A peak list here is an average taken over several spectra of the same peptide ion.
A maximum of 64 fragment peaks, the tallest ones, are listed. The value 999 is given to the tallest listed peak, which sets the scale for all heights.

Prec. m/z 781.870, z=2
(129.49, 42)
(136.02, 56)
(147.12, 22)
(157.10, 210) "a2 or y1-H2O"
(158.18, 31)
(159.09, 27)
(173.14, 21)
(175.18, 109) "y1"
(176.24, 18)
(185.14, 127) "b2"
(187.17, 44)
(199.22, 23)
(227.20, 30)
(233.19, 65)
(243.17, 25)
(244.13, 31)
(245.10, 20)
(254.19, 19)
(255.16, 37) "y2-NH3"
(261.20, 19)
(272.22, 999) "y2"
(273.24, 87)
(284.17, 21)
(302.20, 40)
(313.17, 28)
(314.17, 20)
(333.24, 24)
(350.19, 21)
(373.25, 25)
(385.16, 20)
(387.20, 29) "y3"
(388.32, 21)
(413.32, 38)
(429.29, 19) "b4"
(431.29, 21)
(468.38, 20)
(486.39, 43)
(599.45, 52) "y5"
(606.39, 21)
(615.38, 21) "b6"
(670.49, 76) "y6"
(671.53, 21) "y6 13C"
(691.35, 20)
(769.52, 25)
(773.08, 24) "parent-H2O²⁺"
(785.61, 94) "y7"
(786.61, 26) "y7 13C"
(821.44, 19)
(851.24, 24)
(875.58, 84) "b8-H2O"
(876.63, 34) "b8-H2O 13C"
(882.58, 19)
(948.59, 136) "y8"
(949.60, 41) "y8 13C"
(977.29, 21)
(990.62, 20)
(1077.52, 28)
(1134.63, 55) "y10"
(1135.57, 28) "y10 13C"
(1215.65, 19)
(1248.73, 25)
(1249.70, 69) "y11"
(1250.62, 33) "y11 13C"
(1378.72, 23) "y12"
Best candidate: ALEDGEYDALVDPR
ID confidence: 0.99
Modified residues: none
Chemical formula: C67H103N17O26
Calculated monoisotopic mass: 1561.7260 Da
Share of listed intensity explained: 67%
Backbone bonds with an ion: 10 of 13
Order not fixed by the main ion series: A1-L2, G5-E6, L10-V11

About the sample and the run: The biological material was derived from Zea mays. The data were collected using HCD fragmentation. Fragments were measured at unit resolution, so match them within 0.5 m/z.